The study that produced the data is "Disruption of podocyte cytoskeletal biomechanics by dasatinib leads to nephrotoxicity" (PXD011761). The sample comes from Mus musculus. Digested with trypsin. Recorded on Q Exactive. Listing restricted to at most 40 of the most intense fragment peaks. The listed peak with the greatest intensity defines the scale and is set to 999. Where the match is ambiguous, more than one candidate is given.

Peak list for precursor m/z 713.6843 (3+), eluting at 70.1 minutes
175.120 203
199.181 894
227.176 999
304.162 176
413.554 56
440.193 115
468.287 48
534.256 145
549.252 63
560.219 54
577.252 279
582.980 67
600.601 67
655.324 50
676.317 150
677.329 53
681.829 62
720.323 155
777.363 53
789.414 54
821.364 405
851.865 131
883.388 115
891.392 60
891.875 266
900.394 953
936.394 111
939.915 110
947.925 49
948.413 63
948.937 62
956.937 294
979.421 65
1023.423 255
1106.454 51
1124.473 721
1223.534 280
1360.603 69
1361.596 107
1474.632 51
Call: ILLPNNNHVTSDTGETEER
Conf.: 99%
Modified residues: none; Monoisotopic mass: 2138.0240 Da; Cleavages seen: 14 of 18; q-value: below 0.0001; Source protein: Protein PML (Pml, Q60953); Residues: 547-565; Species: Mus musculus; Neutral mass: 2138.031 Da; Order taken from the database: G14-E15, T16-E17
Peaks accounted for: 175.120 (y1) | 304.162 (y2) | 534.256 (y4) | 720.323 (y6) | 821.364 (y7) | 936.394 (y8) | 1023.423 (y9) | 1124.473 (y10) | 1223.534 (y11) | 1360.603 (y12) | 1474.632 (y13) | 851.865 (y15(2+)) | 900.394 (y16(2+)) | 600.601 (y16(3+)) | 956.937 (y17(2+)) | 227.176 (b2) | 1106.454 (y10-18) | 891.392 (y16-18(2+)) | 891.875 (y16-17(2+)) | 947.925 (y17-18(2+)) | 948.413 (y17-17(2+)) | 199.181 (a2) | 440.193 (int(PNNN)) | 577.252 (int(PNNNH)) | 676.317 (int(PNNNHV)) | 1361.596 (y12 iso1)